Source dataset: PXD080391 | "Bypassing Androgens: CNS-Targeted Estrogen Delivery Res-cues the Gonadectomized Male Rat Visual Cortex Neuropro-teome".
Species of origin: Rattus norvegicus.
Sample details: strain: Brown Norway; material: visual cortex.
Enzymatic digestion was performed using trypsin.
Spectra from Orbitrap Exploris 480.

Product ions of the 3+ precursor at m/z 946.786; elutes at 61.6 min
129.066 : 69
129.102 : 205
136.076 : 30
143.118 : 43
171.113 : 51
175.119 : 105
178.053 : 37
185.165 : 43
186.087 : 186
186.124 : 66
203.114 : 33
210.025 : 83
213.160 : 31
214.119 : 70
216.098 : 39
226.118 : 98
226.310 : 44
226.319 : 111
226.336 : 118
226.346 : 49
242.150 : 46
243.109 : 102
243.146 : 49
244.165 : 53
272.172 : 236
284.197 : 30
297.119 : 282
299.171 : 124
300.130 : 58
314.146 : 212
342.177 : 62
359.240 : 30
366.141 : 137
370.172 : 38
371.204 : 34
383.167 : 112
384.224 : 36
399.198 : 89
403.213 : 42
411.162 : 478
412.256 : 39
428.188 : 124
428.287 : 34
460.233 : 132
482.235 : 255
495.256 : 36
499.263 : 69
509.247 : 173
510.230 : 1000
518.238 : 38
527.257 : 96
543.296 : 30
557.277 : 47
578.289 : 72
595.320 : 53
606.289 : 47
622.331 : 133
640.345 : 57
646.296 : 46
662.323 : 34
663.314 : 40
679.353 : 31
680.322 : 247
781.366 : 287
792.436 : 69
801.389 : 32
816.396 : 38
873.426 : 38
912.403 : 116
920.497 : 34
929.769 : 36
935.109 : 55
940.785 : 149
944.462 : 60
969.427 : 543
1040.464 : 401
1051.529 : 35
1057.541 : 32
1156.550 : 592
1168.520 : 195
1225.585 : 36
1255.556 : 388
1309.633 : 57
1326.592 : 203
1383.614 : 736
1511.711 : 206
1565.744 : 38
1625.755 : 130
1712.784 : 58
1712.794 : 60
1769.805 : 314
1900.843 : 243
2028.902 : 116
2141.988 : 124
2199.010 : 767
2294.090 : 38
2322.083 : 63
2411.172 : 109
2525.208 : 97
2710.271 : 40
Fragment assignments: 129.066: internal-GA, 136.076: immonium Y, 143.118: internal-IG-CO, 171.113: internal-IG, 175.119: y(1)+, 185.165: internal-VI-CO, 186.087: b(2)+, 186.124: internal-KG, 213.160: internal-VI, 214.119: internal-NV, 216.098: internal-SQ, 242.150: internal-LQ, 243.109: internal-QN, 243.146: internal-NK, 272.172: y(2)+, 284.197: internal-IGL, 297.119: b(3)-NH3+, 299.171: internal-GLQ, 300.130: internal-GQN, 314.146: b(3)+, 342.177: internal-QNV, 371.204: internal-NKGA, 384.224: internal-NVIG, 399.198: internal-GQNV, 403.213: y(3)+, 411.162: b(4)-NH3+, 412.256: internal-IGLQ, 428.188: b(4)+, 460.233: y(4)+, 499.263: a(5)+, 509.247: b(5)-H2O+, 510.230: b(5)-NH3+, 527.257: b(5)+, 622.331: b(6)-H2O+, 640.345: b(6)+, 679.353: b(7)-H2O+, 680.322: y(6)+, 781.366: y(7)+, 792.436: b(8)-H2O+, 912.403: y(8)+, 920.497: b(9)-H2O+, 940.785: precursor-H2O+++, 969.427: y(9)+, 1040.464: y(10)+, 1051.529: b(10)-H2O+, 1156.550: y(23)++, 1168.520: y(11)+, 1255.556: y(12)+, 1309.633: b(13)-H2O+, 1326.592: y(13)+, 1383.614: y(14)+, 1511.711: y(15)+, 1625.755: y(16)+, 1712.784: y(17)+, 1769.805: y(18)+, 1900.843: y(19)+, 2028.902: y(20)+, 2141.988: y(21)+, 2199.010: y(22)+, 2294.090: y(23)-H2O+, 2411.172: y(24)+, 2525.208: y(25)+, 2710.271: y(27)+
Sequences that fit:
#1 QGQNVIGLQMGSNKGASQAGMTGYGMPR, confident, 99%
Calculated mass: 2837.3371 Da; Matched intensity: 82%; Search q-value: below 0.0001; Source protein: Transgelin-3 (Tagln3, P37805); Position in protein: 169-196; Taxon: Rattus norvegicus; Precursor neutral mass: 2837.336 Da; Residues whose order the peaks leave open: G23-Y24